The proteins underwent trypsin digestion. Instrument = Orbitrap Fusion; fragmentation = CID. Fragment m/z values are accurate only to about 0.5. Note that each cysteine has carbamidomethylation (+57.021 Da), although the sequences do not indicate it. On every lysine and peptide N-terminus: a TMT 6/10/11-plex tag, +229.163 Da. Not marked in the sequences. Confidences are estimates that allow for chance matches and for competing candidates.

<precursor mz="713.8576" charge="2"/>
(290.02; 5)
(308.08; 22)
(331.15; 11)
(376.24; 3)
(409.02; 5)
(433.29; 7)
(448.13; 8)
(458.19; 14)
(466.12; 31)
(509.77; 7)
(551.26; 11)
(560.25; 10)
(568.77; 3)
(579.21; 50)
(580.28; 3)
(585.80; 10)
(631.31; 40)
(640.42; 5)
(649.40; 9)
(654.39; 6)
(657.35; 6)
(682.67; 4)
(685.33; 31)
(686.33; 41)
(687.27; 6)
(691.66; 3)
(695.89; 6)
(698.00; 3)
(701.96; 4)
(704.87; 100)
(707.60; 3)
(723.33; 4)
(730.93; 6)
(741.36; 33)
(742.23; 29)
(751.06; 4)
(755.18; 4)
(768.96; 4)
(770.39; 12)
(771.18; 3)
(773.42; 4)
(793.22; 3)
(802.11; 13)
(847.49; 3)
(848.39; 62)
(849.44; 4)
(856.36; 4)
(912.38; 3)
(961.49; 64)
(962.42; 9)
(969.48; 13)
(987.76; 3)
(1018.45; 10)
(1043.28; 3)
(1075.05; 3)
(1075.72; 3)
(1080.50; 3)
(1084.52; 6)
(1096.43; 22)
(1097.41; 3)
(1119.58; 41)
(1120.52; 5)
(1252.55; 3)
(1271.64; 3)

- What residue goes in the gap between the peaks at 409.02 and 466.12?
  Between the peaks lies a gap of 57.10, matching glycine (G), for which the residue mass is 57.02.

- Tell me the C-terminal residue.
  It is glutamate (E).

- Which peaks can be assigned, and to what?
  290.02: y2-H2O, 308.08: y2, 331.15: b1, 409.02: y3, 448.13: y4-H2O, 466.12: y4, 579.21: y5, 580.28: y5 iso1, 657.35: a5, 685.33: b5, 704.87: parent-H2O 2+, 742.23: y6, 848.39: b6, 849.44: b6 iso1, 912.38: y8, 961.49: b7, 962.42: b7 iso1, 1018.45: b8, 1096.43: y10, 1097.41: y10 iso1, 1119.58: b9, 1120.52: b9 iso1

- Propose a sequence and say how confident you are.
  TPSGLYLGTCE
ID confidence: high, 99%
Not ruled out: none close